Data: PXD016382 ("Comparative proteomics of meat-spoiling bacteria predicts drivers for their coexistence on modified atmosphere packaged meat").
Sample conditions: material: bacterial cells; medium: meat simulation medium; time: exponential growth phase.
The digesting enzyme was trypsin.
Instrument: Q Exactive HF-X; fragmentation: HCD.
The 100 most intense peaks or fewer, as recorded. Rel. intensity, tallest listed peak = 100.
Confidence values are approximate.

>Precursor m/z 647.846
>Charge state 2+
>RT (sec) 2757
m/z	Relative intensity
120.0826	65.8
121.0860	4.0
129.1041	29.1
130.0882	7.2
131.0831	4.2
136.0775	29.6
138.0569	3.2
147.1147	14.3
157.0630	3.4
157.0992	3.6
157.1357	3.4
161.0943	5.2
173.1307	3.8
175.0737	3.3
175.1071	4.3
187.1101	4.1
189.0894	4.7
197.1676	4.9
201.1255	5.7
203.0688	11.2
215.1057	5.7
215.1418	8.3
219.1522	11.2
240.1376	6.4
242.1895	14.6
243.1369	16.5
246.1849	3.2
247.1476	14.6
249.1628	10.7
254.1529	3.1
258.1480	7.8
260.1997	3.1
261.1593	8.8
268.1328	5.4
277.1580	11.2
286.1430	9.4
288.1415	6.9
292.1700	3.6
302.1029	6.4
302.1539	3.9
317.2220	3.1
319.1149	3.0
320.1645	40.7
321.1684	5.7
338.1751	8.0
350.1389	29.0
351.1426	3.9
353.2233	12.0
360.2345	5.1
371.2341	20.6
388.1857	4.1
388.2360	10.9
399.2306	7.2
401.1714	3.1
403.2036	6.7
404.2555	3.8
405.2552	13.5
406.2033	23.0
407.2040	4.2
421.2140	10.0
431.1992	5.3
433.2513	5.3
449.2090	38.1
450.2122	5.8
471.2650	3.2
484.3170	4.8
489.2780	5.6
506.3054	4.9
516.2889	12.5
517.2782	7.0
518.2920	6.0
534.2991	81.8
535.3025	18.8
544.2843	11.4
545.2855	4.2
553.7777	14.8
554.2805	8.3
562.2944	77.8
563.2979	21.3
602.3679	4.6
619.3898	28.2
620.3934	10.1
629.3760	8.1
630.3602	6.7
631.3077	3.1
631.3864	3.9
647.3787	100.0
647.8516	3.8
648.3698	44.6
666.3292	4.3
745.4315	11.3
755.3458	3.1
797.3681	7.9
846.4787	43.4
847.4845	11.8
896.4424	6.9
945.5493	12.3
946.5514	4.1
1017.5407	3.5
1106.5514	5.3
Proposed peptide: SDFVTNLNSAVK 0.99
Mods: none; Chemical formula: C56H91N15O20; Bonds covered: 9 of 11; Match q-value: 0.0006; Cleavage: one end was not made by the enzyme
Assignments: 147.1147 is y1 | 246.1849 is y2 | 317.2220 is y3 | 404.2555 is y4 | 631.3864 is y6 | 745.4315 is y7 | 846.4787 is y8 | 945.5493 is y9 | 203.0688 is b2 | 350.1389 is b3 | 449.2090 is b4 | 129.1041 is y1-H2O | 130.0882 is y1-NH3 | 431.1992 is b4-H2O | 175.0737 is a2 | 421.2140 is a4 | 240.1376 is int. SAV-H2O | 258.1480 is int. SAV | 120.0826 is immonium F | 121.0860 is immonium F 13C | 351.1426 is b3 13C | 450.2122 is b4 13C | 847.4845 is y8 13C | 946.5514 is y9 13C